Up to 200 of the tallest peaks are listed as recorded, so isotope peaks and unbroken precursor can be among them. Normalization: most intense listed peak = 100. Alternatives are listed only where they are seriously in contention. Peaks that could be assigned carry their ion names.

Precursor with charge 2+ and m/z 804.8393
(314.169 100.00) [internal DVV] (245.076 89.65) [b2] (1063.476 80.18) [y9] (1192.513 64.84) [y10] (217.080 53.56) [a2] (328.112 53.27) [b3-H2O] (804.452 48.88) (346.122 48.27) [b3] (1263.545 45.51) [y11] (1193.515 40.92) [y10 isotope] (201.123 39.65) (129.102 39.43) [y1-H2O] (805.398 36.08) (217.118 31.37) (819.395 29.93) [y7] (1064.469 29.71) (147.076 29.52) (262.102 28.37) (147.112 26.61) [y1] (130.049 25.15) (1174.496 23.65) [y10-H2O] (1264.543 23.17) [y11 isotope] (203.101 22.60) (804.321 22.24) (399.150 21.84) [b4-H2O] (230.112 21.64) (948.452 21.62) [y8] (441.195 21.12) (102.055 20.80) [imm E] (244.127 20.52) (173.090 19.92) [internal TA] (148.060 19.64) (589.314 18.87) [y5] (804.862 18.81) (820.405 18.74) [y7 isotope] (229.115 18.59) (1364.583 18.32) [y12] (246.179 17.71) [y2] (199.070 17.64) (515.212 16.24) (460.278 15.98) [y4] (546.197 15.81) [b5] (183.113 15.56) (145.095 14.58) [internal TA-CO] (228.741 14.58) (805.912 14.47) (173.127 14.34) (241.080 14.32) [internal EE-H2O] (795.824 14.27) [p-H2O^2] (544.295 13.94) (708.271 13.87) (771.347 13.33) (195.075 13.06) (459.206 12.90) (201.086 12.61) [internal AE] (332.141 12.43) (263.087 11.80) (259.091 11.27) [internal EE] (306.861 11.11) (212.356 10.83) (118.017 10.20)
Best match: DETAEDETEEDVVK
How sure: near certain
PTMs: none | Chemical formula: C64H101N15O33 | Precursor mass error: -2.8 ppm | Intensity explained: 60% | Bonds covered: 10 of 13 | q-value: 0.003 | Source protein: DUF4367 domain-containing protein (GXM18_12440, A0ABX6J817) | Protein positions: 76-89 | Protein's organism: Blautia producta | Precursor neutral mass: 1607.664 Da | Peptide ends: one end was not made by the enzyme

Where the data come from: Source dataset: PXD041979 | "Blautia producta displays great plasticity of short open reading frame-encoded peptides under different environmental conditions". The analysed material came from Blautia producta ATCC 27340 = DSM 2950. The proteins were cleaved with trypsin. Acquired with HCD fragmentation.